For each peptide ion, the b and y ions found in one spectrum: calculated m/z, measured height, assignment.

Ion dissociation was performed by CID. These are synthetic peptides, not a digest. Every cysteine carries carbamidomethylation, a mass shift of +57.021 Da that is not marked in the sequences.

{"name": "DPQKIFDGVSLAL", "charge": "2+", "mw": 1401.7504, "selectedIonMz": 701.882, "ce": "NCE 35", "ms2": [[1271.663, 2, "b12"], [1200.626, 13, "b11"], [1087.542, 12, "b10"], [1062.619, 4, "y10"], [1000.510, 100, "b9"], [934.524, 5, "y9"], [901.441, 3, "b8"], [844.420, 15, "b7"], [821.440, 12, "y8"], [729.393, 18, "b6"], [674.372, 21, "y7"], [644.369, 19, "y12^2+"], [636.335, 87, "b12^2+"], [600.817, 25, "b11^2+"], [595.843, 7, "y11^2+"], [582.325, 13, "b5"], [559.345, 8, "y6"], [544.275, 5, "b10^2+"], [531.813, 4, "y10^2+"], [502.324, 1, "y5"], [500.759, 2, "b9^2+"], [469.241, 13, "b4"], [403.255, 26, "y4"], [341.146, 2, "b3"], [316.223, 4, "y3"], [203.139, 4, "y2"]]}

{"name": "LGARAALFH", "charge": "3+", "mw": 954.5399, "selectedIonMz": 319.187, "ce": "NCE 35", "ms2": [[421.735, 100, "y8^2+"], [393.224, 12, "y7^2+"], [171.113, 2, "b2"], [156.077, 2, "y1"]]}

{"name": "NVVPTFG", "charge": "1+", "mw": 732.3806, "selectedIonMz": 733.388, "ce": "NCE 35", "ms2": [[658.356, 21, "b6"], [520.277, 7, "y5"], [511.287, 2, "b5"], [421.208, 100, "y4"], [324.155, 1, "y3"], [313.187, 2, "b3"], [223.108, 2, "y2"]]}